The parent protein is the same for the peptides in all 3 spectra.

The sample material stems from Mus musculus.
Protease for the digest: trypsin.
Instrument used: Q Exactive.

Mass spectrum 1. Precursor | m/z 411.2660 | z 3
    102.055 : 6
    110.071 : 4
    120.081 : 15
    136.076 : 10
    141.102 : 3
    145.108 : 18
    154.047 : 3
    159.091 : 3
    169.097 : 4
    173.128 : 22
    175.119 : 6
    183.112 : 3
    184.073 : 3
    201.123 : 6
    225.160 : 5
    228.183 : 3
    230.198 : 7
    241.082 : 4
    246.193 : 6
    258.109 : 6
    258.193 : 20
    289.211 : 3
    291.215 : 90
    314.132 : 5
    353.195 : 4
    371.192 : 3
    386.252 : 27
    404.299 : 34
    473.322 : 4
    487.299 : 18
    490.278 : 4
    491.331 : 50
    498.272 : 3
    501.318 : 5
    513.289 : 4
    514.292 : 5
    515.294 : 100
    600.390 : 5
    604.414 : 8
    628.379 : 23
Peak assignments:
102.055 → immonium E
145.108 → cleaved tag
173.128 → int LS-CO
183.112 → int LS-H2O
201.123 → int LS
230.198 → a1
258.109 → int QE
258.193 → b1
291.215 → y1
371.192 → int QEL
386.252 → b2
404.299 → y2
473.322 → y3-H2O
487.299 → a3
491.331 → y3
498.272 → b3-NH3
515.294 → b3
604.414 → y4
628.379 → b4
Candidate: [iTRAQ4plex]-LQELLSLK[iTRAQ4plex] - confident, 99%

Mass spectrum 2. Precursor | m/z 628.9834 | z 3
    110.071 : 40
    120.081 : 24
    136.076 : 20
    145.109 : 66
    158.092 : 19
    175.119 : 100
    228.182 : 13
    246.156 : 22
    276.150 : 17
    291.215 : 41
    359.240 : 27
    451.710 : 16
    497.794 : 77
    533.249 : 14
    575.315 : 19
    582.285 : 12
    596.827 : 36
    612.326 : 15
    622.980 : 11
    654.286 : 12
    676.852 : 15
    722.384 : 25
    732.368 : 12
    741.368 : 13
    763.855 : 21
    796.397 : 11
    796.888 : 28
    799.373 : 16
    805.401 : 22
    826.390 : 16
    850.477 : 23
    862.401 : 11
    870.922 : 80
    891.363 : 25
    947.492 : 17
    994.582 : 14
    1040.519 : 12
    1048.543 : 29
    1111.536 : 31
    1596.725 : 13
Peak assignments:
120.081 → immonium F
145.109 → cleaved tag
158.092 → y1-NH3
175.119 → y1
276.150 → b1
359.240 → y3
497.794 → y7++
533.249 → b3
575.315 → y5
582.285 → b7++
612.326 → y9++
622.980 → precursor-H2O+++
676.852 → y10++
722.384 → y6
732.368 → y11-H2O++
741.368 → y11++
763.855 → b10++
796.397 → y12-H2O++
796.888 → y12-NH3++
799.373 → b11++
805.401 → y12++
891.363 → b6
994.582 → y7
Candidate: [iTRAQ4plex]-MQEENDK[iTRAQ4plex]FSEALR - confident, 99%

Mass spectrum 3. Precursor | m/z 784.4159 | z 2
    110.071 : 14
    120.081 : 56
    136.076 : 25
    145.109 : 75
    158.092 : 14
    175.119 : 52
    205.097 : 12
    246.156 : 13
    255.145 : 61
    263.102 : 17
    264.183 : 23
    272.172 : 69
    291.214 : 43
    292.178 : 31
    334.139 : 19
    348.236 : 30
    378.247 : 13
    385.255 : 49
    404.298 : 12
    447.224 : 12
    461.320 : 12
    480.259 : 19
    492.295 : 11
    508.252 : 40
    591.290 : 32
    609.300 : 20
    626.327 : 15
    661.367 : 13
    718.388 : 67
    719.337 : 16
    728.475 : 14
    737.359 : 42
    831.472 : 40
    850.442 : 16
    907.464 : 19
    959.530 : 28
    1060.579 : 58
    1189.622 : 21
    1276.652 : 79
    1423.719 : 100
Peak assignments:
120.081 → immonium F
145.109 → cleaved tag
158.092 → y1-NH3
175.119 → y1
205.097 → int GF
255.145 → y2-NH3
264.183 → a1
272.172 → y2
292.178 → b1
334.139 → int GFE
385.255 → y3
447.224 → int IGFE
480.259 → a3
508.252 → b3
591.290 → b4-H2O
609.300 → b4
661.367 → y5
718.388 → y6
737.359 → b5
831.472 → y7
850.442 → b6
907.464 → b7
959.530 → y8
1060.579 → y9
1189.622 → y10
1276.652 → y11
Candidate: [iTRAQ4plex]-FSETQIGFEIPR - confident, 99%

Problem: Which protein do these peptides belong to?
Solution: Dynein axonemal intermediate chain 7 (Dnai7, Q6TDU8).

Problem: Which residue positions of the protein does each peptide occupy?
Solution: LQELLSLK (177-184), FSETQIGFEIPR (235-246), MQEENDKFSEALR (669-681).

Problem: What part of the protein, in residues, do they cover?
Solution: The peptides cover 33 of the 730 residues, i.e. 5%.